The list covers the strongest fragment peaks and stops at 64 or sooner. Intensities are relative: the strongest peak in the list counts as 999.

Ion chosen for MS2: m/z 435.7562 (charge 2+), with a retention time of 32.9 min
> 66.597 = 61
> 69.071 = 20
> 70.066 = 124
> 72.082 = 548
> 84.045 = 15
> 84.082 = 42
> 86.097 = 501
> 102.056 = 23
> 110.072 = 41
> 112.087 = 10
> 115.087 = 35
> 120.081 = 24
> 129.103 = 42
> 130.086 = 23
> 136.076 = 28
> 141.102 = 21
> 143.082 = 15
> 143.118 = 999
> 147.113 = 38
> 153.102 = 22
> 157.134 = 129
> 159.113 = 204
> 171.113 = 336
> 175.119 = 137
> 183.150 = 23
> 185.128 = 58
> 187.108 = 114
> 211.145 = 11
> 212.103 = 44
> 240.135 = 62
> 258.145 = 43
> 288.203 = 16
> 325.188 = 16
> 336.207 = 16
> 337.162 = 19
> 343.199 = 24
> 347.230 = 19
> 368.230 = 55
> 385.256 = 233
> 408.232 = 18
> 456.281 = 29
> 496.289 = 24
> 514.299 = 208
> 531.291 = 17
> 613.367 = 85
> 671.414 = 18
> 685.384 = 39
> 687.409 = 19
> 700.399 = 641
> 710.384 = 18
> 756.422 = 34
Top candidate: AVSVEPLR
How sure: almost certain, 99%
Modified residues: none
Mass error: +0.9 ppm
Share of listed intensity explained: 83%
Cleavages seen: 6 of 7
Species: Paracoccus denitrificans
Neutral mass: 869.498 Da
Residues whose order the peaks leave open: A1-V2
Marked peaks:
70.066: imm P
72.082: imm V
84.045: imm E-H2O
86.097: imm L/I
102.056: imm E
112.087: imm R-NH3
143.118: a2
153.102: b2-H2O
159.113: VS-CO internal
171.113: b2
175.119: y1
183.150: PL-CO internal
187.108: VS internal
211.145: PL internal
240.135: b3-H2O
258.145: b3
288.203: y2
368.230: y3-NH3
385.256: y3
496.289: y4-H2O
514.299: y4
613.367: y5
700.399: y6

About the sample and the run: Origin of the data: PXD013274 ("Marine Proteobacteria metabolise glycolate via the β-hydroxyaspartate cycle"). In terms of species, the sample is from Paracoccus denitrificans PD1222. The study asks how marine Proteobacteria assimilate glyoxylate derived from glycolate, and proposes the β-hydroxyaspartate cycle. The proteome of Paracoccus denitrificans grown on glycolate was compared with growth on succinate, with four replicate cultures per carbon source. Experimental condition: strain: PD1222; material: cells; time: mid-exponential phase; extract: SDS lysate, tryptic peptides (SP3). Peptides were generated by digestion with trypsin. Analysis was carried out on Q Exactive.